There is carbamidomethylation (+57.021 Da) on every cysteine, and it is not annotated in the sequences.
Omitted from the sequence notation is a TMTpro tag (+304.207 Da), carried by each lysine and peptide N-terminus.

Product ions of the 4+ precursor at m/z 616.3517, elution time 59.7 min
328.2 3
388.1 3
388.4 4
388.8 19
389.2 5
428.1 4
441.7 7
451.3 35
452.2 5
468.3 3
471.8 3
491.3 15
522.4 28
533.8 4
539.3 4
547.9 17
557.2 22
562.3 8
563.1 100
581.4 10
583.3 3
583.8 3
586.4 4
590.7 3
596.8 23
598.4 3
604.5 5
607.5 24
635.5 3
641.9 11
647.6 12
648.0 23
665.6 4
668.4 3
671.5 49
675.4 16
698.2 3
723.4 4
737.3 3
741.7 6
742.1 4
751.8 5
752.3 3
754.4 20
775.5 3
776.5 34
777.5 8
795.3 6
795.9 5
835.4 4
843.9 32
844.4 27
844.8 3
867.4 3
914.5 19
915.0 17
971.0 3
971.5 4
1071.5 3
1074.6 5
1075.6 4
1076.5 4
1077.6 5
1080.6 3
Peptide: TGVLTPSGNGERPEGALAK
ID confidence: 99%
Modified residues: only the fixed ones
Theoretical neutral mass: 2461.3786 Da
Precursor error: -0.4 ppm
Matched intensity: 50%
Protein: Peptidoglycan binding domain 1 (KY5_7458, A0A291QLT2)
Taxon: Streptomyces formicae
Ions assigned: 451.3 y1; 522.4 y2; 635.5 y3; 723.4 y11^2; 843.9 y14^2; 563.1 y14^3; 596.8 y15^3; 562.3 b3; 675.4 b4; 776.5 b5; 388.8 b5^2; 914.5 b16^2; 971.0 b17^2; 557.2 b9-H2O^2 or y14-H2O^3; 452.2 y1 isotope; 777.5 b5 isotope

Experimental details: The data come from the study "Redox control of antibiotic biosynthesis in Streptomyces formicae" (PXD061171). Sample source (organism): Streptomyces formicae. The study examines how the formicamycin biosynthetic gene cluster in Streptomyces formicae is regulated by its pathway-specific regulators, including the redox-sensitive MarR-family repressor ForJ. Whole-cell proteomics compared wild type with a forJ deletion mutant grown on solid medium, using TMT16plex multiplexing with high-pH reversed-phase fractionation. Recorded for this sample: material: whole-cell biomass; medium: SFM agar; time: 5 days growth. Digestion enzyme: trypsin. Instrument: Orbitrap Eclipse, CID. Low-resolution MS/MS; allow 0.5 m/z on fragment masses.